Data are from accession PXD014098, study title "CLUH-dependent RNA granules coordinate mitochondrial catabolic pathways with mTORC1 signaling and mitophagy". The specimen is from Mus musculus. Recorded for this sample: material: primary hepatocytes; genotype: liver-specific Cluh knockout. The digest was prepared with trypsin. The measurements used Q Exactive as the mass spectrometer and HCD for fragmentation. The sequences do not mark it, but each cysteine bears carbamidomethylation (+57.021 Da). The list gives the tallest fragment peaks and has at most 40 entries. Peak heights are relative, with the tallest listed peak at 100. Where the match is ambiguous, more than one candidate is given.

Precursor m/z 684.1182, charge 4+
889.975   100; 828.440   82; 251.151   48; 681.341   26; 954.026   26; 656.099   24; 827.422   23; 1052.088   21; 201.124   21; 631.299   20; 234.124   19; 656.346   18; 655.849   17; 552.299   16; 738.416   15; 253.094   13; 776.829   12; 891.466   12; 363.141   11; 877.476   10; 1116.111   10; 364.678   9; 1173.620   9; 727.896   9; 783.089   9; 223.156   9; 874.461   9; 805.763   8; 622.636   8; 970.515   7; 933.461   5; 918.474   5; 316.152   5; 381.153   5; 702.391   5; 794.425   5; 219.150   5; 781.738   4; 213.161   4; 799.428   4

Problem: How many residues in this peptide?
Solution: Peptide length = 22 residues.

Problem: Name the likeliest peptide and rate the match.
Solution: {"IHHDQPVKPLDRAVFWIEFVMR": "near certain"}

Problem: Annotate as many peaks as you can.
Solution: 552.299 = y4, 681.341 = y5, 794.425 = y6, 889.975 = y14++, 954.026 = y15++, 1052.088 = y17++, 1116.111 = y18++, 1173.620 = y19++, 828.440 = y20+++, 655.849 = y21++++, 251.151 = b2, 631.299 = b5, 316.152 = b5++, 364.678 = b6++, 827.422 = b7, 877.476 = b15++, 970.515 = b16++, 223.156 = a2, 799.428 = a7, 253.094 = int(HD), 381.153 = int(HDQ), 656.099 = y21++++ iso1, 656.346 = y21++++ iso2